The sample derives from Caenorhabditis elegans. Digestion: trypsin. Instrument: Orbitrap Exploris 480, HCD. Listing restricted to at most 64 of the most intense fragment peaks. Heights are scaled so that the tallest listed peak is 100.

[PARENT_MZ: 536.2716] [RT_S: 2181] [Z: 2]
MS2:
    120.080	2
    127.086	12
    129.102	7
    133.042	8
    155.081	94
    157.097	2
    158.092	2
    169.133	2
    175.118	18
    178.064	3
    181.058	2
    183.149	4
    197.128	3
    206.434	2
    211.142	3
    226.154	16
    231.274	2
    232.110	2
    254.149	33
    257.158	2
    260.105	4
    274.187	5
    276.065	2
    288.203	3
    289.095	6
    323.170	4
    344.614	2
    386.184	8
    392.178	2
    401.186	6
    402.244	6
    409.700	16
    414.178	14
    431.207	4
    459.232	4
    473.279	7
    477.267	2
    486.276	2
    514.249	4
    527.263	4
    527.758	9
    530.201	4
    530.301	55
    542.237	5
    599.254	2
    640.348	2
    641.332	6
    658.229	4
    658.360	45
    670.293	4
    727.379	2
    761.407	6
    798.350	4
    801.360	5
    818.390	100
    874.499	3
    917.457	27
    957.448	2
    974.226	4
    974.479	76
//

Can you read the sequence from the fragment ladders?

The 2+ precursor at m/z 536.2716 corresponds to a neutral mass of 1070.529 Da.

For the y series, read from the C-terminus and start from water plus a proton (19.018):
y1 175.118: +156.100 = R
y2 274.187: +99.069 = V
y3 402.244: +128.057 = Q
y4 473.279: +71.035 = A
y5 530.301: +57.022 = G
y6 658.360: +128.059 = Q
y7 818.390: +160.030 = C(+57.02)
y8 917.457: +99.067 = V
y9 974.479: +57.022 = G
From the final y ion to the full peptide (MH+): 97.06 = P

b ions, from the N-terminus, starting at a proton (1.007):
b2 155.081: +154.074 = perhaps G + P (order unknown)
b3 254.149: +99.068 = V
b4 414.178: +160.029 = C(+57.02)
b5 542.237: +128.059 = Q
b6 599.254: +57.017 = G
b7 670.293: +71.039 = A
b8 798.350: +128.057 = Q
Last b ion to whole peptide (MH+, less water): 255.18 = perhaps R + V (order unknown)

Matched peptide: PGVC[Carbamidomethyl]QGAQVR. Calculated mass: 1070.529 Da.

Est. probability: 0.99
Assigned peaks: y1 +R (175.118) | y2 +V (274.187) | y3 +Q (402.244) | y4 +A (473.279) | y5 +G (530.301) | y6 +Q (658.360) | y7 +C[Carbamidomethyl] (818.390) | y7 2+ (409.700) | y8 +V (917.457) | y8 2+ (459.232) | y9 +G (974.479) | b2 +PG (155.081) | b3 +V (254.149) | b4 +C[Carbamidomethyl] (414.178) | b5 +Q (542.237) | b6 +G (599.254) | b7 +A (670.293) | b8 +Q (798.350) | y1-NH3 (158.092) | y2-NH3 (257.158) | y6-NH3 (641.332) | y7-NH3 (801.360) | y7-NH3 2+ (401.186) | y9-NH3 (957.448) | a2 (127.086) | a3 (226.154) | a4 (386.184) | prec-H2O 2+ (527.263) | prec-NH3 2+ (527.758) | internal-GV-CO (129.102) | internal-GV (157.097) | internal-VC[Carbamidomethyl]-CO (232.110) | internal-VC[Carbamidomethyl] (260.105) | internal-C[Carbamidomethyl]Q (289.095) | imm(C(cam)) (133.042)